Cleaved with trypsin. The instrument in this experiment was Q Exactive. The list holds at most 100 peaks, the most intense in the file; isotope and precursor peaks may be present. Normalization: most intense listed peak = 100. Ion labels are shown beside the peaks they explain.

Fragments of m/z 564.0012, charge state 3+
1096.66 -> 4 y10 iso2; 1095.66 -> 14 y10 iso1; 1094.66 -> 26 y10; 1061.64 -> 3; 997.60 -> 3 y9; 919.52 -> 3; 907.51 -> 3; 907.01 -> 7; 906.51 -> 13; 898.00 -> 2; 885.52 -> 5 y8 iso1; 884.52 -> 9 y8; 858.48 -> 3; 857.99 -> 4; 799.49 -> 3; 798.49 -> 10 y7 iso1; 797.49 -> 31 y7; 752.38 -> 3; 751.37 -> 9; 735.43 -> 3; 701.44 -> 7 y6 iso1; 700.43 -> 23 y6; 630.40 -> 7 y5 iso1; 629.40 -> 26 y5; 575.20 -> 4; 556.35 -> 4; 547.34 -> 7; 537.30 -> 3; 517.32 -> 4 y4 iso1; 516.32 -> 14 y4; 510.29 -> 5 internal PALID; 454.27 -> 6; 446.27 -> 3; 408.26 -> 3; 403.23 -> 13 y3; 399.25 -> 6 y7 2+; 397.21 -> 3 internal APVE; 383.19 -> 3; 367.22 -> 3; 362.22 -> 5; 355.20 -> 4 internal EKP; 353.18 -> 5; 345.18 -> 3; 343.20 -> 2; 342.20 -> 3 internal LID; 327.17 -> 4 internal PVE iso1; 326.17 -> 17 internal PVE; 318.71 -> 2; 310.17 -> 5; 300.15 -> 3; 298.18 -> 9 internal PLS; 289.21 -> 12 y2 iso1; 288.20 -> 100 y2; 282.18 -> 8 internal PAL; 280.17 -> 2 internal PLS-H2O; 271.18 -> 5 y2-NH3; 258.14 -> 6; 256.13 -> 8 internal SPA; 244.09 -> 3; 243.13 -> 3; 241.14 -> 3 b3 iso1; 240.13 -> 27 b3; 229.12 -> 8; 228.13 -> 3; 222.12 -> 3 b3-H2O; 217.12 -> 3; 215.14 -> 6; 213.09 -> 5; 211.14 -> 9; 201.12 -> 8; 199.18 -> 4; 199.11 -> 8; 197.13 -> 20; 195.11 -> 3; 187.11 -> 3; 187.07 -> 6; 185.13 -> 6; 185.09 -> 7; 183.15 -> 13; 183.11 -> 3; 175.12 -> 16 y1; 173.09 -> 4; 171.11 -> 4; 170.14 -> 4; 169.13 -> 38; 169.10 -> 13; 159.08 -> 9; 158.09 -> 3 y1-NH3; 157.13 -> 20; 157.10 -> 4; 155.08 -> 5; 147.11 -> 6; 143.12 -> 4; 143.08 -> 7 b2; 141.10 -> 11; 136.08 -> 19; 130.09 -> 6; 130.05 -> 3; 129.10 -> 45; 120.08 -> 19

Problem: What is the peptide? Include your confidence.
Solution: AAPVEKPLSPALIDLR
ID confidence: almost certain